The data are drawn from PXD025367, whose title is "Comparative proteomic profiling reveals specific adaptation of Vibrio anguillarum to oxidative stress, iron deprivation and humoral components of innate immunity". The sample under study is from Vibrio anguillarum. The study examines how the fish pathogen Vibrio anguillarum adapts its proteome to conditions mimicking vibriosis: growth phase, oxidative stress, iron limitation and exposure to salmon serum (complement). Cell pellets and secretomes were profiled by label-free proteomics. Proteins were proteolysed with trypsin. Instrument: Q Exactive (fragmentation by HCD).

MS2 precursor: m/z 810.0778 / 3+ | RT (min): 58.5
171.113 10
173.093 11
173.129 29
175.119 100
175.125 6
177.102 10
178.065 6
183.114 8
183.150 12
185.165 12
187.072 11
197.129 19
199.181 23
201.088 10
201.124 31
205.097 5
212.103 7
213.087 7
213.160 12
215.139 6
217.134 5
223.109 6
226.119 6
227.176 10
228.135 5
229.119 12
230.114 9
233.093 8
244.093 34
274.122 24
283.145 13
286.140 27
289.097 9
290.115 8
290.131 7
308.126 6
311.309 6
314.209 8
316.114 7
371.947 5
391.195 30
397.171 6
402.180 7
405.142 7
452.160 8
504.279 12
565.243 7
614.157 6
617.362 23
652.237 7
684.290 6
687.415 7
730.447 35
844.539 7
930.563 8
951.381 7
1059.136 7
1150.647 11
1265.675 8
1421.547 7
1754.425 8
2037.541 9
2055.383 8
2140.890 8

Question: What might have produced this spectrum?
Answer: IC[+57.0215]QYAEDAVIDGYSIILLTDR
Confidence: 99%

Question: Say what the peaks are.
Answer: 175.119 y1+, 274.122 b2+, 286.140 int(DAV), 290.115 int(GYS-H2O), 308.126 int(GYS), 314.209 int(SII), 316.114 int(AED), 391.195 y3+, 402.180 b3+, 452.160 int(C[+57.0215]QY), 504.279 y4+, 565.243 b4+, 617.362 y5+, 730.447 y6+, 930.563 y8+, 951.381 b8+, 1150.647 y10+, 1265.675 y11+

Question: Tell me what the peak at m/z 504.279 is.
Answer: Assignment for m/z 504.279: y4+, i.e. the last 4 residues (LTDR), charge 1+.